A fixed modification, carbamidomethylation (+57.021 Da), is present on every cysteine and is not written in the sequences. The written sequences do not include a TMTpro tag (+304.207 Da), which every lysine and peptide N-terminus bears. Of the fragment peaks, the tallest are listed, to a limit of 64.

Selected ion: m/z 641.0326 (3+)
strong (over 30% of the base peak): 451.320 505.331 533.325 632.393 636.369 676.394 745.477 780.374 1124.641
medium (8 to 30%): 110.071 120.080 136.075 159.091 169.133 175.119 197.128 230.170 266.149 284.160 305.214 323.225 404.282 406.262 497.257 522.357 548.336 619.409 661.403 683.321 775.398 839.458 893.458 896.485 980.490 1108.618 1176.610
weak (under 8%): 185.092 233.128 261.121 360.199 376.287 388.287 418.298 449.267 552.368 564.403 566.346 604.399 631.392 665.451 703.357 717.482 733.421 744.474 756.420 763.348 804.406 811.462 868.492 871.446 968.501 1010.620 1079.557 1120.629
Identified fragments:
m/z 175.119: y1 +R
m/z 360.199: y3 +GQ
m/z 497.257: y4 +H
m/z 683.321: y6 +GE
m/z 780.374: y7 +P
m/z 893.458: y8 +L
m/z 980.490: y9 +S
m/z 1079.557: y10 +V
m/z 1176.610: y11 +P
m/z 404.282: b1 +V
m/z 533.325: b2 +E
m/z 632.393: b3 +V
m/z 745.477: b4 +L
m/z 763.348: y7-NH3
m/z 1010.620: b7-H2O
m/z 376.287: a1
m/z 505.331: a2
m/z 604.399: a3
m/z 717.482: a4
m/z 169.133: int. PV-CO
m/z 197.128: int. PV
m/z 266.149: int. PVS-H2O
m/z 284.160: int. PVS
m/z 110.071: imm. H
m/z 305.214: cleaved tag
Call: VEVLPVSLPGEHGQR
How sure: 99%
Mods: only the fixed ones
Monoisotopic mass: 1920.0754 Da
Error: +0.3 ppm
Explained intensity: 51%
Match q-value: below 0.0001
Protein: Fibronectin (Fn1, P11276)
Species: Mus musculus
Order taken from the database: G10-E11, G13-Q14
Another precursor seems to contribute: TVMPYISTTPAK (3+), giving y1 451.320, y2 522.357, y3 619.409, b3 636.369, b4 733.421, b5 896.485

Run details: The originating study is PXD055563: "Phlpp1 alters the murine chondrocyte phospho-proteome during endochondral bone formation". Sample from Mus musculus. Conditions of this sample: material: chondrocytes; extract: total protein (unenriched); fraction: 05. For digestion, trypsin was used. Recorded on Orbitrap Fusion Lumos.